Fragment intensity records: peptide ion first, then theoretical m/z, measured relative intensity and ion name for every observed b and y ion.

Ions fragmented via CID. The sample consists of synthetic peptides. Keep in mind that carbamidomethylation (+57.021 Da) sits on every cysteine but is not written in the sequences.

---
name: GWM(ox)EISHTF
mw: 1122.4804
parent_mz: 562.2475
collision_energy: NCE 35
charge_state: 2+
mz_values: [166.086, 244.108, 267.134, 302.658, 391.143, 404.193, 429.184, 440.697, 479.708, 491.225, 520.186, 533.737, 604.309, 633.270, 720.302, 733.352, 857.361, 880.387, 958.409]
intensity_values: [23, 18, 18, 5, 14, 30, 27, 45, 100, 57, 18, 59, 20, 30, 23, 36, 23, 43, 39]
label: ["y(1)+", "b(2)+", "y(2)+", "y(5)++", "b(3)+", "y(3)+", "b(7)++", "y(7)++", "b(8)++", "y(4)+", "b(4)+", "y(8)++", "y(5)+", "b(5)+", "b(6)+", "y(6)+", "b(7)+", "y(7)+", "b(8)+"]

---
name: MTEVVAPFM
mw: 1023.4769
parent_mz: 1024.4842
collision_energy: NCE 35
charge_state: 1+
mz_values: [394.180, 461.206, 465.217, 560.275, 564.285, 631.312, 663.353, 728.365, 792.396, 875.433]
intensity_values: [18, 4, 28, 8, 8, 100, 3, 5, 2, 35]
label: ["y(3)+", "b(4)+", "y(4)+", "b(5)+", "y(5)+", "b(6)+", "y(6)+", "b(7)+", "y(7)+", "b(8)+"]

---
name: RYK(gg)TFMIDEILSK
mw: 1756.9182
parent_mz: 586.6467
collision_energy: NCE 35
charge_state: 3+
mz_values: [230.660, 234.145, 281.658, 295.181, 320.172, 332.182, 347.229, 352.695, 405.716, 409.237, 460.313, 471.237, 474.757, 527.779, 548.291, 562.310, 589.356, 598.815, 649.814, 663.357, 704.383, 706.356, 719.884, 762.898, 801.416, 806.414, 810.426, 817.467, 941.466, 948.507, 1054.550, 1095.575]
intensity_values: [1, 8, 2, 2, 6, 5, 11, 1, 15, 15, 14, 59, 11, 56, 32, 29, 3, 3, 11, 21, 100, 20, 4, 25, 2, 11, 18, 84, 17, 38, 2, 4]
label: ["y(4)++", "y(2)+", "b(3)++", "y(5)++", "b(2)+", "b(4)++", "y(3)+", "y(6)++", "b(5)++", "y(7)++", "y(4)+", "b(6)++", "y(8)++", "b(7)++", "y(9)++", "b(3)+", "y(5)+", "y(10)++", "b(9)++", "b(4)+", "y(6)+", "b(10)++", "y(11)++", "b(11)++", "y(12)++", "b(12)++", "b(5)+", "y(7)+", "b(6)+", "y(8)+", "b(7)+", "y(9)+"]

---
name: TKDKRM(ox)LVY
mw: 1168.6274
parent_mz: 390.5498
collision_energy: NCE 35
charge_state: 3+
mz_values: [182.081, 230.150, 281.150, 315.190, 345.177, 413.236, 445.250, 470.750, 494.784, 534.797]
intensity_values: [24, 3, 1, 2, 6, 11, 3, 9, 100, 4]
label: ["y(1)+", "b(2)+", "y(2)+", "b(5)++", "b(3)+", "y(6)++", "b(7)++", "y(7)++", "b(8)++", "y(8)++"]

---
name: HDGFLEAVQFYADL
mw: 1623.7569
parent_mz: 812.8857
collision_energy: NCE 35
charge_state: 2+
mz_values: [247.129, 318.166, 435.211, 457.183, 481.229, 499.241, 570.267, 572.775, 628.298, 654.306, 689.825, 699.310, 747.338, 756.356, 770.347, 855.425, 869.415, 926.462, 997.474, 1055.504, 1144.542, 1168.589, 1307.605, 1378.643, 1493.670]
intensity_values: [6, 7, 1, 3, 21, 2, 12, 6, 34, 45, 100, 28, 91, 68, 25, 12, 83, 16, 53, 9, 52, 4, 34, 15, 1]
label: ["y(2)+", "y(3)+", "b(8)++", "b(4)+", "y(4)+", "b(9)++", "b(5)+", "b(10)++", "y(5)+", "b(11)++", "b(12)++", "b(6)+", "b(13)++", "y(6)+", "b(7)+", "y(7)+", "b(8)+", "y(8)+", "b(9)+", "y(9)+", "b(10)+", "y(10)+", "b(11)+", "b(12)+", "b(13)+"]

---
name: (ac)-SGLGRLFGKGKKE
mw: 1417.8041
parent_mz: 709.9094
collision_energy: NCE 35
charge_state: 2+
mz_values: [276.155, 300.155, 404.250, 461.272, 479.777, 508.288, 513.278, 560.335, 572.335, 589.367, 616.877, 626.362, 636.383, 645.388, 646.388, 773.430, 793.457, 830.452, 906.541, 958.547, 1015.568, 1119.663, 1143.663]
intensity_values: [9, 1, 2, 7, 1, 4, 5, 3, 51, 3, 2, 5, 100, 18, 7, 9, 3, 4, 3, 26, 6, 2, 21]
label: ["y(2)+", "b(3)+", "y(3)+", "y(4)+", "b(9)++", "b(10)++", "b(5)+", "y(10)++", "b(11)++", "y(5)+", "y(11)++", "b(6)+", "b(12)++", "y(12)++", "y(6)+", "b(7)+", "y(7)+", "b(8)+", "y(8)+", "b(9)+", "b(10)+", "y(10)+", "b(11)+"]